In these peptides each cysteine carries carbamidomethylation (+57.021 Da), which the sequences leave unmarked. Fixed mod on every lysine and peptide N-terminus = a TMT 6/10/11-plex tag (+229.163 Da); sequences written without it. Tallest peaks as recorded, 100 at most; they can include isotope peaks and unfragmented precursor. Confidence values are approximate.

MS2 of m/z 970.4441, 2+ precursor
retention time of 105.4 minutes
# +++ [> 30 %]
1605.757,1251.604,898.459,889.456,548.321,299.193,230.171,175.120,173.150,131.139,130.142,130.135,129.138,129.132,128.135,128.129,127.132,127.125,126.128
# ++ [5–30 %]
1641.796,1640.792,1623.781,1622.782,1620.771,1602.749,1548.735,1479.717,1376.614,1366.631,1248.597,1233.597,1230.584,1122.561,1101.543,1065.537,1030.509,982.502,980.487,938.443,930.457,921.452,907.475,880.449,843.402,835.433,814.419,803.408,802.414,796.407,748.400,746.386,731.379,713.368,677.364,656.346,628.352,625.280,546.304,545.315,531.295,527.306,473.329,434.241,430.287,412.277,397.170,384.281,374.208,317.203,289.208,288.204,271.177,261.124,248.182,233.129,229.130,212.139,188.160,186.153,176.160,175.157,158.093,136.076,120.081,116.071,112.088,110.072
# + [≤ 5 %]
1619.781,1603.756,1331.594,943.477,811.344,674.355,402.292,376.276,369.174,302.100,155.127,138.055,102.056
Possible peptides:
1. S(+79.97)IDEGM(+15.99)FSAEPYLR, probability 0.99
Modifications: phosphorylation on S1 and oxidation on M6
Monoisotopic mass: 1938.8637 Da
Precursor error: +5.1 ppm
Share of listed intensity explained: 58%
Cleavages seen: 10 of 13
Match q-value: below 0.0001
Taxon: Mus musculus
Identified fragments: 127.132 (reporter), 548.321 (y4), 230.171 (intact tag), 128.129 (reporter), 127.125 (reporter), 175.120 (y1), 126.128 (reporter), 131.139 (reporter), 1251.604 (y11-64), 129.132 (reporter), 130.142 (reporter), 130.135 (reporter), 129.138 (reporter), 128.135 (reporter), 531.295 (y4-17), 527.306 (b3-98), 1122.561 (y10-64), 397.170 (b1), 412.277 (b2-98), 982.502 (y8), 271.177 (y2-17), 1366.631 (y12-64), 748.400 (y6), 835.433 (y7), 136.076 (imm Y), 120.081 (imm F), 1479.717 (y13-64), 656.346 (b4-98), 625.280 (b3), 158.093 (y1-17), 921.452 (precursor-98^2+), 938.443 (precursor-64^2+), 288.204 (y2), 731.379 (y6-17), 374.208 (int(PYL)), 434.241 (y3-17), 713.368 (b5-98), 112.088 (imm R-17), 1065.537 (y9-64), 677.364 (y5), 102.056 (imm E), 811.344 (b5), 369.174 (a1), 302.100 (int(DEG))

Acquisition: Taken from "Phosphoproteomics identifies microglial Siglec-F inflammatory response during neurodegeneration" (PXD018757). Sample origin: Mus musculus. Sample details: method: TMT labelled, phosphopeptide enrichment, LC-MS/MS. The enzyme used for digestion was trypsin. The spectra were recorded with HCD fragmentation.